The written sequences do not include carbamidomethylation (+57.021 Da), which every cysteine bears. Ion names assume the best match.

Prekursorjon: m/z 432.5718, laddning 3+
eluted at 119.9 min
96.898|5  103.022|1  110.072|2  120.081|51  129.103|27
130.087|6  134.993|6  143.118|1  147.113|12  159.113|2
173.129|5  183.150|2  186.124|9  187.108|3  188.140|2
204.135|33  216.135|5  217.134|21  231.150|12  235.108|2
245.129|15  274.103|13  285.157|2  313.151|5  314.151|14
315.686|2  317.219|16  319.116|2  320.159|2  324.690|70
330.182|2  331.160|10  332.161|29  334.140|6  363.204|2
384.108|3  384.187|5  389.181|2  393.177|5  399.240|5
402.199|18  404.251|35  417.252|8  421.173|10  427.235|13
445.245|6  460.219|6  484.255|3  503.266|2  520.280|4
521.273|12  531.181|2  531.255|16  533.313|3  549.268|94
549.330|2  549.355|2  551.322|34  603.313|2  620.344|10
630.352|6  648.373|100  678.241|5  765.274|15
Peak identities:
ion	m/z
y1	147.113
y2	204.135
y3	317.219
y3(2+)	159.113
y4	404.251
y5	551.322
y6	648.373
y6(2+)	324.690
b2	216.135
b3	331.160
b4	402.199
b5	549.268
y1-H2O	129.103
y1-NH3	130.087
y2-H2O	186.124
y2-NH3	187.108
y5-H2O	533.313
y6-H2O(2+)	315.686
b3-H2O	313.151
b4-H2O	384.187
b5-H2O	531.255
a2	188.140
a5	521.273
internal PF-CO	217.134
internal FS	235.108
internal PF	245.129
internal SDA	274.103
internal PFS-H2O	314.151
internal PFS	332.161
internal DAF	334.140
internal SDAF	421.173
internal PFSI	445.245
immonium F	120.081
Call: KSDAFVPFSIGK (0.99)
Molecular formula: C61H94N14O17
Calculated monoisotopic mass: 1294.6921 Da
Precursor mass error: +1.1 ppm
Matched intensity: 83%
Cleavages seen: 10 of 11
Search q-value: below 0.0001
From protein: Cytochrome P450 2A4 (Cyp2a4, P15392)
Residues: 425-436
Species: Mus musculus
Neutral mass: 1294.694 Da

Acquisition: The sample analysed here came from Mus musculus. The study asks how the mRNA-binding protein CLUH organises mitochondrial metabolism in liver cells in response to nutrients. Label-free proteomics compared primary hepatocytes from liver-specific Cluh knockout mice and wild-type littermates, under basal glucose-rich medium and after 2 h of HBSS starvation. Conditions of this sample: material: primary hepatocytes; genotype: liver-specific Cluh knockout. Digestion protease: trypsin. The fragmentation method was HCD, and the measurements were made on Q Exactive.